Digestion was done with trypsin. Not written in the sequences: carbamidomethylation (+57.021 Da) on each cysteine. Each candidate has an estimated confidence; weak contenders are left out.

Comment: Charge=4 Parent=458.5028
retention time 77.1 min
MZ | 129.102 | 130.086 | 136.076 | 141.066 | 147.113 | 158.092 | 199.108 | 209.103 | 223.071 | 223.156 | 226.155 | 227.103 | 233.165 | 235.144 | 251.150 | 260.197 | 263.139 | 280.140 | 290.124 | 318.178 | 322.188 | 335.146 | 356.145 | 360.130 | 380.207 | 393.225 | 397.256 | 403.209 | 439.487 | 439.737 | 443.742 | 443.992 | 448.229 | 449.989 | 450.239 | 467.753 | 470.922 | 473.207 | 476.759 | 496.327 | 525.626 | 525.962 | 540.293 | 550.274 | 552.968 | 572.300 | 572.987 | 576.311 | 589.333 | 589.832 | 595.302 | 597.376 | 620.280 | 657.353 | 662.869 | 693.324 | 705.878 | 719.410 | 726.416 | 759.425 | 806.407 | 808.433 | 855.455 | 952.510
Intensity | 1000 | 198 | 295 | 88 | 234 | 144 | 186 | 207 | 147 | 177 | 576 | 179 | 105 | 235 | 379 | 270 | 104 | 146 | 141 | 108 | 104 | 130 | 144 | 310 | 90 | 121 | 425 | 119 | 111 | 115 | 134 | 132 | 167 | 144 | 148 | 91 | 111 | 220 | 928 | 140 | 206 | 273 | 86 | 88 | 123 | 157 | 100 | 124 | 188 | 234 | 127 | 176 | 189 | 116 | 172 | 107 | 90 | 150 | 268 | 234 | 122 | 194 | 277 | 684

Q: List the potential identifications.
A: NAAHLFPKPEETVHLK
Conf.: 0.98

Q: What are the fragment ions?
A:
- 129.102: y1-H2O
- 130.086: y1-NH3
- 147.113: y1
- 158.092: a2
- 260.197: y2
- 280.140: int. AAH
- 318.178: y8^3+
- 322.188: int. AHL
- 356.145: int. PEE
- 393.225: y10^3+
- 397.256: y3
- 467.753: y8-H2O^2+
- 476.759: y8^2+
- 496.327: y4
- 525.626: y13^3+
- 525.962: y13^3+ 13C
- 572.987: y15^3+
- 589.333: y10^2+
- 589.832: y10^2+ 13C
- 597.376: y5
- 662.869: y11^2+
- 693.324: int. PEETVH
- 719.410: y12^2+
- 726.416: y6
- 855.455: y7
- 952.510: y8